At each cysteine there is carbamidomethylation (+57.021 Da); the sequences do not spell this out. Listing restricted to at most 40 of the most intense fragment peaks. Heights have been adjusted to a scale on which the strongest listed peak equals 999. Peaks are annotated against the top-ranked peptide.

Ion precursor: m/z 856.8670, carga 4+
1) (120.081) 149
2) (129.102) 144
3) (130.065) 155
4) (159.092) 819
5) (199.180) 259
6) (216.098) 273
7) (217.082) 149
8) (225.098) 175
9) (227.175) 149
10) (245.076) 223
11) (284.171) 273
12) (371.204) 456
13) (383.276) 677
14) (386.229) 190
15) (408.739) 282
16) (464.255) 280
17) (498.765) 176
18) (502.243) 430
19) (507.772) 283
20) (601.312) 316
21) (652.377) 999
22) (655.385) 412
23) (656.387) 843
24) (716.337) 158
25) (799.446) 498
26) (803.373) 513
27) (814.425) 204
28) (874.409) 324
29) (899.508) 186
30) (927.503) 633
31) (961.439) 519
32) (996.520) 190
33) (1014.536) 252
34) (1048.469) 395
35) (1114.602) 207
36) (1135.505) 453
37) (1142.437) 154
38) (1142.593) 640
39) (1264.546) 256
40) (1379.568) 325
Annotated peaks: 284.171 is y2 +HK; 371.204 is y3 +S; 502.243 is y4 +M; 601.312 is y5 +V; 716.337 is y6 +D; 803.373 is y7 +S; 874.409 is y8 +A; 961.439 is y9 +S; 1048.469 is y10 +S; 1135.505 is y11 +S; 1264.546 is y12 +E; 1379.568 is y13 +D; 227.175 is b2 +LL; 383.276 is b3 +R; 652.377 is b6 +PGD; 799.446 is b7 +F; 927.503 is b8 +Q; 464.255 is b8^2; 1014.536 is b9 +S; 507.772 is b9^2; 1142.593 is b10 +Q; 129.102 is y1-H2O; 996.520 is b9-H2O; 498.765 is b9-H2O^2; 199.180 is a2; 899.508 is a8; 1114.602 is a10; 216.098 is internal QS; 217.082 is internal ES; 225.098 is internal SH; 245.076 is internal DE; 120.081 is imm. F; 159.092 is imm. W
First choice: LLRPGDFQSQWDEDDNEDESSSASDVMSHK
ID confidence: very strong
Calculated monoisotopic mass: 3423.4433 Da; Precursor error: -1.3 ppm; Bond coverage: 19 of 29; Protein: Rab11 family-interacting protein 1 (RAB11FIP1, Q6WKZ4); Organism: Homo sapiens; Observed mass: 3423.439 Da

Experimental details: The sample under study is from Homo sapiens. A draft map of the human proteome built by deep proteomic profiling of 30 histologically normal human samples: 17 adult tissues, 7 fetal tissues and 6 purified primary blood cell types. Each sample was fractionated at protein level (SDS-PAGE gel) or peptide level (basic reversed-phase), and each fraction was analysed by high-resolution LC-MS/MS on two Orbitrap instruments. Conditions of this sample: clinical group: histologically normal; time: adult; material: monocytes; extract: basic reversed-phase peptide fractionation; method: basic reversed-phase fractionation, LTQ Orbitrap Elite; fraction: 06. The experiment used HCD for fragmentation.